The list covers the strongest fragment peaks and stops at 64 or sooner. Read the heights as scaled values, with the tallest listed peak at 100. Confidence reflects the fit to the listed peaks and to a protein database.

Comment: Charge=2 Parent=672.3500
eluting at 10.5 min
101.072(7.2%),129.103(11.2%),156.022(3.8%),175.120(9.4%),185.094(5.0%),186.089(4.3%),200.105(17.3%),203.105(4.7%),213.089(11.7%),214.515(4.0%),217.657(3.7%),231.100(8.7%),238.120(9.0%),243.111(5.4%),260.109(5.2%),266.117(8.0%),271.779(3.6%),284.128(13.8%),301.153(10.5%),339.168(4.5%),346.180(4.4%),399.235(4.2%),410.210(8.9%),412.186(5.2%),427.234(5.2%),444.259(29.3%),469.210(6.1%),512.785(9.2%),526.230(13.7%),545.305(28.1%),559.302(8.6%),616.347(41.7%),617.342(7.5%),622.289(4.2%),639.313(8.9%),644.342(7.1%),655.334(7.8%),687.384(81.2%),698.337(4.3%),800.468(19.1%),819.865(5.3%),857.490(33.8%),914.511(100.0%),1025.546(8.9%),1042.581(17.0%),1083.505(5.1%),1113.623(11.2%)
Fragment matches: 175.120 y(1), 444.259 y(4), 545.305 y(5), 616.347 y(6), 687.384 y(7), 800.468 y(8), 857.490 y(9), 914.511 y(10), 1042.581 y(11), 231.100 b(2), 427.234 y(4)-NH3, 1025.546 y(11)-NH3, 512.785 y(11)-H2O++, 213.089 b(2)-H2O, 284.128 b(3)-H2O, 412.186 b(4)-H2O, 469.210 b(5)-H2O, 526.230 b(6)-H2O, 639.313 b(7)-H2O, 203.105 a(2), 186.089 int QG, 200.105 int AQ, 243.111 int QGG, 301.153 int TAQ, 101.072 immonium Q
Rank 1: ETAQGGLAATPTAR (secure)
PTMs: none | Molecular formula: C55H94N18O21 | Matched intensity: 79% | Bond coverage: 10 of 13 | From protein: L-serine dehydratase (DEACI_0848, A0A8S0VY86) | Position in protein: 267-280 | Measured neutral mass: 1342.685 Da

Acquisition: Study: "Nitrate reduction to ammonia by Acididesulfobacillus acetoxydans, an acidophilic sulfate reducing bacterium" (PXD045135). The sample originates from Acididesulfobacillus acetoxydans. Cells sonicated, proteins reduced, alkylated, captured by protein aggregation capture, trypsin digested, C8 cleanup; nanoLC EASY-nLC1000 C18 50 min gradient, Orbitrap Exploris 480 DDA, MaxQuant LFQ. The digest was prepared with trypsin. Spectra were acquired by HCD fragmentation; the instrument was Orbitrap Exploris 480.